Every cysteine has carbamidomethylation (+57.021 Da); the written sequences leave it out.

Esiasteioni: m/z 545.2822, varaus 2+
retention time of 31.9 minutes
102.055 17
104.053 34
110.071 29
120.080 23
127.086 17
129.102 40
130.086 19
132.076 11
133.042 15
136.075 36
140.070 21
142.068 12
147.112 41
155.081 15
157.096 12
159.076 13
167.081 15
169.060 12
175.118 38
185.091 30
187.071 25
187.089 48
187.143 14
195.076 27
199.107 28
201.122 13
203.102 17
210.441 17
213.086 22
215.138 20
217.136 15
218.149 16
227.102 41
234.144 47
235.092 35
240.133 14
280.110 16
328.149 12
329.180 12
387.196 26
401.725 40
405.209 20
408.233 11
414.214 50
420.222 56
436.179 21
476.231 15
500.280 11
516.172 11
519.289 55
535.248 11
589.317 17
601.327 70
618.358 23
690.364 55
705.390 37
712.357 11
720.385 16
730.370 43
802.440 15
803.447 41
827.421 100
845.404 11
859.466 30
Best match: ETGPSVVWSK
Confidence: near certain, 99%
Chemical formula: C49H76N12O16; Precursor error: -0.3 ppm; Bond coverage: 8 of 9
Marked peaks: a1 102.055; y1-18 129.102; y1-17 130.086; y1 147.112; a2 203.102; b2-18 213.086; y2 234.144; y7(2+) 401.725; y3 420.222; y4 519.289; y5-17 601.327; y5 618.358; y6 705.390; y7 802.440; y8 859.466

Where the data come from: Derived from Actinia fragacea. Peptides were produced with trypsin as the protease. Spectra were acquired on Q Exactive HF.